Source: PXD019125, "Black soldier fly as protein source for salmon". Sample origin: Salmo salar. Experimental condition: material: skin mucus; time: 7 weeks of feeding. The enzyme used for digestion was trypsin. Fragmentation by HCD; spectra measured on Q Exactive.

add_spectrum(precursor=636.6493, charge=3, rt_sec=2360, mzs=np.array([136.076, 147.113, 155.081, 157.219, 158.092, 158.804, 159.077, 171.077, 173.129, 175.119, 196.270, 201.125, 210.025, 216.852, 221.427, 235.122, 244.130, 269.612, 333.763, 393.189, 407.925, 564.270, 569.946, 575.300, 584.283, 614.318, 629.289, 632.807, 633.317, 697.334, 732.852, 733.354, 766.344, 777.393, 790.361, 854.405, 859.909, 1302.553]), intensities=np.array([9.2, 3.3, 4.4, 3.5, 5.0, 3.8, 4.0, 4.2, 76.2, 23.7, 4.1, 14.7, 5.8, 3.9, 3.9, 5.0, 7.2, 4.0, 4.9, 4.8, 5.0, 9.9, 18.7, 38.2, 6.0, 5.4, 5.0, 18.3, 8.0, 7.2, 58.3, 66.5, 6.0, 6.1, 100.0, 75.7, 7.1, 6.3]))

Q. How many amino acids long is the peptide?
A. Its length is 16 residues.

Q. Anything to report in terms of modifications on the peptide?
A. No, there is none to report.

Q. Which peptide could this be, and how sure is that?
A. TVKDAEDNIREMLMSR (very strong)

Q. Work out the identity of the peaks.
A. 158.092 -> y1-NH3 | 173.129 -> a2 | 175.119 -> y1 | 201.125 -> b2 | 244.130 -> internal KD | 393.189 -> y3 | 569.946 -> y14^3 | 575.300 -> y9^2 | 632.807 -> y10^2 | 697.334 -> y11^2 | 732.852 -> y12^2 | 733.354 -> y12^2+i | 766.344 -> y6 | 790.361 -> y13^2 | 854.405 -> y14^2